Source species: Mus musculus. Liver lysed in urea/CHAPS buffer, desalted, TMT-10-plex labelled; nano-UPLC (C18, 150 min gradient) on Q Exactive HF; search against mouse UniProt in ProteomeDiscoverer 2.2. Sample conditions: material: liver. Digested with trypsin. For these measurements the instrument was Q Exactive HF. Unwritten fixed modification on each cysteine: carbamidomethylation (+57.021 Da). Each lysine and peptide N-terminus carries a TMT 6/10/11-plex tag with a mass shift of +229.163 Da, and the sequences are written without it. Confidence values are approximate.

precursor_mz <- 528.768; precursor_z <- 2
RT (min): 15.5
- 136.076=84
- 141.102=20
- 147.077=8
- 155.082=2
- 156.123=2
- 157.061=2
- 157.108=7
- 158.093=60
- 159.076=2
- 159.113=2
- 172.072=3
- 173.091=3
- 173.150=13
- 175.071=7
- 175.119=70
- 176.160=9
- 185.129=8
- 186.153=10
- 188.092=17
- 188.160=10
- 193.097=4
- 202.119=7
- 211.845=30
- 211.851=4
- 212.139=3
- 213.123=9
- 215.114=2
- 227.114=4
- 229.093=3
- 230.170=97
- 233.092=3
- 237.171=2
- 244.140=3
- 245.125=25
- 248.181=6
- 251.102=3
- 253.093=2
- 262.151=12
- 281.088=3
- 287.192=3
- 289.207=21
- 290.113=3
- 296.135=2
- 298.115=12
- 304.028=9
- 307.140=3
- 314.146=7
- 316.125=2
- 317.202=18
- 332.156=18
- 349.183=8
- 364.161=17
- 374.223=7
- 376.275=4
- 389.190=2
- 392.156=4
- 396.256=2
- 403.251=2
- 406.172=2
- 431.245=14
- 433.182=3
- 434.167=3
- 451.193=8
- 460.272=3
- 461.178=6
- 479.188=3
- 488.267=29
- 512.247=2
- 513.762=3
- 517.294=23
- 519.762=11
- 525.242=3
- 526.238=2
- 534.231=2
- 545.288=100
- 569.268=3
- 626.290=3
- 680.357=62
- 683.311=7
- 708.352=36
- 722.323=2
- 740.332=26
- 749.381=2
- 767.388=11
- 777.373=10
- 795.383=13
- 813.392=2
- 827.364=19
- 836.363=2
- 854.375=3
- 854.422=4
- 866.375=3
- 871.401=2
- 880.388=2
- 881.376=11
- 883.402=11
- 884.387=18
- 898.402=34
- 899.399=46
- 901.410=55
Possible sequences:
1) SGGGGYSSR	very strong
Modifications: only the fixed ones
Formula: C40[13C]4H70N13[15N]O16
Calculated mass: 1055.5199 Da
Matched intensity: 62%
Bonds covered: 8 of 8
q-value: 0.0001
Measured neutral mass: 1055.521 Da
Residues the ladder does not order: none
Assigned peaks: immonium Y 136.076; internal-SS-CO 147.077; internal-SS-H2O 157.061; y1-H2O 157.108; y1-NH3 158.093; internal-GGG 172.072; internal-SS 175.071; y1 175.119; internal-GGGG 229.093; intact tag 230.170; internal-YS-H2O 233.092; y2-H2O 244.140; y2-NH3 245.125; internal-YS 251.102; y2 262.151; a1 289.207; b1 317.202; y3-NH3 332.156; y3 349.183; b2 374.223; a3 403.251; b3 431.245; a4 460.272; b4 488.267; y4 512.247; a5 517.294; precursor-H2O++ 519.762; b5 545.288; y5 569.268; y6 626.290; a6 680.357; y7 683.311; b6 708.352; y8-H2O 722.323; y8 740.332; a7 767.388; b7-H2O 777.373; b7 795.383